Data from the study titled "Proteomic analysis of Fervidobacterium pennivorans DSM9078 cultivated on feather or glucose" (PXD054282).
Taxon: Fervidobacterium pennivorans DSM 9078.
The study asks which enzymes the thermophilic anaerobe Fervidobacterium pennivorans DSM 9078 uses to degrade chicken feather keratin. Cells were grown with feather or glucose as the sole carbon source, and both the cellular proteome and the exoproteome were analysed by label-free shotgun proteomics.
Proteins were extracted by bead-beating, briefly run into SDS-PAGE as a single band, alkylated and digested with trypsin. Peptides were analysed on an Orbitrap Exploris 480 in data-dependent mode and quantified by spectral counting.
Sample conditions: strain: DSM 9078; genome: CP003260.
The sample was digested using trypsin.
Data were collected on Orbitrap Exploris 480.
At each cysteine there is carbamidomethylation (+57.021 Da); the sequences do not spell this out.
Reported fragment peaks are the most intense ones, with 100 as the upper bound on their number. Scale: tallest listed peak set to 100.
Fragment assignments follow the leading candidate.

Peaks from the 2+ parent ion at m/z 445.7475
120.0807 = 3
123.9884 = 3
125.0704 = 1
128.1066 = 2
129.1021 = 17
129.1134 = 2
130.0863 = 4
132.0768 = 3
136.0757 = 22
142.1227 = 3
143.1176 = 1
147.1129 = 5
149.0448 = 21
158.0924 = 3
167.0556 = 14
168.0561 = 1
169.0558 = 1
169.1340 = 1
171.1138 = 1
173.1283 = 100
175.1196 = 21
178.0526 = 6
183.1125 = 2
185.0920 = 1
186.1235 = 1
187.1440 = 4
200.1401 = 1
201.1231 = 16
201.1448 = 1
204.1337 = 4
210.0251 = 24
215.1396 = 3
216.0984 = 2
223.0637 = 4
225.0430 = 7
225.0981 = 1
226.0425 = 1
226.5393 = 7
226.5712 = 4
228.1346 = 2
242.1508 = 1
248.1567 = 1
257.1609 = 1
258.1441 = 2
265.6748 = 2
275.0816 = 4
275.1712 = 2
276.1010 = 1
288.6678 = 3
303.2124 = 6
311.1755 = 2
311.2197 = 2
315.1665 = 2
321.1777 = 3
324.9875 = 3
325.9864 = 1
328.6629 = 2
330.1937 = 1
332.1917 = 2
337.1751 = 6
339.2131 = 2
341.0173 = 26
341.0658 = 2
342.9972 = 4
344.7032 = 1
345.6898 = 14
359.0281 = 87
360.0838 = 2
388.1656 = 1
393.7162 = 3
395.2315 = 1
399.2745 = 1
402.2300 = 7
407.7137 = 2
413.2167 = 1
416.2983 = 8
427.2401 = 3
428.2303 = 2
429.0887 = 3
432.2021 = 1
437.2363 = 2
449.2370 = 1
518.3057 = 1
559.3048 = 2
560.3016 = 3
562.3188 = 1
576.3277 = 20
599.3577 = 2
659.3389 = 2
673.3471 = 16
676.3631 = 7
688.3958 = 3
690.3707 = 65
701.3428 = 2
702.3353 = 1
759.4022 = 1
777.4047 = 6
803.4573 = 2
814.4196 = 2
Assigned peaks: 175.1196 = y1+ +R; 303.2124 = y2+ +K; 416.2983 = y3+ +L; 576.3277 = y4+ +C; 288.6678 = y4++; 690.3707 = y5+ +N; 345.6898 = y5++; 803.4573 = y6+ +L; 402.2300 = y6++; 201.1231 = b2+ +SL; 315.1665 = b3+ +N; 158.0924 = y1-NH3+; 399.2745 = y3-NH3+; 559.3048 = y4-NH3+; 673.3471 = y5-NH3+; 337.1751 = y5-NH3++; 393.7162 = y6-NH3++; 183.1125 = b2-H2O+; 173.1283 = a2+; 437.2363 = precursor-NH3++; 200.1401 = int LN-CO; 228.1346 = int LN; 275.0816 = int NC; 388.1656 = int LNC; 129.1134 = Imm-R
Match: SLNCLKR
Posterior probability: 0.99
PTMs: only the fixed ones | Theoretical neutral mass: 889.4804 Da | Intensity explained: 45% | Backbone bonds with an ion: 6 of 6 | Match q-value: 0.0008 | From protein: DNA-directed RNA polymerase subunit alpha (rpoA, H9UD69) | Location: 274-280 | Measured neutral mass: 889.480 Da